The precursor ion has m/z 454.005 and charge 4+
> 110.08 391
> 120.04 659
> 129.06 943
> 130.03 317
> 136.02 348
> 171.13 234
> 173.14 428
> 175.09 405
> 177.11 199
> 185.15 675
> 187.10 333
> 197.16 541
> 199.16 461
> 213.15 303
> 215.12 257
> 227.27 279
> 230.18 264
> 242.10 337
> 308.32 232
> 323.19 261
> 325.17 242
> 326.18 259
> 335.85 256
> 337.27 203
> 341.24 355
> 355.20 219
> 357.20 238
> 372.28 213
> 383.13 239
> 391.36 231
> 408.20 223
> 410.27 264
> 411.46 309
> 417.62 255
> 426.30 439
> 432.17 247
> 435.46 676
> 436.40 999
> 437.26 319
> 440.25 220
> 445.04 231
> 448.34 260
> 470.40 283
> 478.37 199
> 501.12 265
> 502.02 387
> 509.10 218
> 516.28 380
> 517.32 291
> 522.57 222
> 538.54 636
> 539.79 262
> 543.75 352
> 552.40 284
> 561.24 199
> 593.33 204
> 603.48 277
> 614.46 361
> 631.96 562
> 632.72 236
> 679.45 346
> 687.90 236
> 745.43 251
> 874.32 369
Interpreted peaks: 175.09 is y1 +R, 230.18 is y3^2 +FH, 516.28 is y4 +G, 745.43 is y6 +ND, 874.32 is y7 +E, 502.02 is y8^2 +K, 552.40 is y9^2 +T, 687.90 is y12^2 +TVA, 227.27 is b2 +LL, 326.18 is b3 +V, 470.40 is b9^2, 199.16 is a2, 110.08 is imm. H, 120.04 is imm. F
Interpretation: LLVITVATKENDGFHR, 99%
Calculated monoisotopic mass: 1811.9894 Da
Share of listed intensity explained: 23%
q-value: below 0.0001
Protein's organism: Mus musculus
Precursor neutral mass: 1811.991 Da
Stretches of unproven order: T5-A7, N11-D12, F14-H15

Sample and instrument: The sample was obtained from Mus musculus. Digestion was done with trypsin. Fragment masses are of low resolution, good to about 0.5 m/z.